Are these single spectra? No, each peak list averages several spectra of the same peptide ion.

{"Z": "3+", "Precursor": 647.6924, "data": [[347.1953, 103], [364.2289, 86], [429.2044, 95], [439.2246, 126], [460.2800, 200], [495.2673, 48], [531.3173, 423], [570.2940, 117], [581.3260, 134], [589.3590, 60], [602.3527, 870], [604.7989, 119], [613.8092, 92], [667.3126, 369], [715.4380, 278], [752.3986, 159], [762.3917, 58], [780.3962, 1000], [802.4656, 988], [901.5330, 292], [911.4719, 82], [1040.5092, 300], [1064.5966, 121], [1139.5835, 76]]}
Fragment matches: 780.3962 -> b7; 802.4656 -> y8; 602.3527 -> y6; 531.3173 -> y5; 667.3126 -> b6; 1040.5092 -> b9; 901.5330 -> y9; 715.4380 -> y7; 460.2800 -> y4; 752.3986 -> a7; 581.3260 -> y11^2; 439.2246 -> b8^2; 1064.5966 -> y10; 604.7989 -> b11-H2O^2; 570.2940 -> b10^2; 347.1953 -> y3; 613.8092 -> b11^2; 364.2289 -> b3; 1139.5835 -> b10; 762.3917 -> b7-H2O; 495.2673 -> b4
Peptide call: LHLMGDIPYVSLAALATR
Conf.: near certain, 99%
Modifications: none
Elemental formula: C88H145N23O24S
Share of listed intensity explained: 96%
Backbone bonds with an ion: 12 of 17
Protein match: indole-2-monooxygenase (CYP71C4, Q43257)
Organism: Zea mays

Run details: The sample under study is from Zea mays. Fragment ions were generated by CID.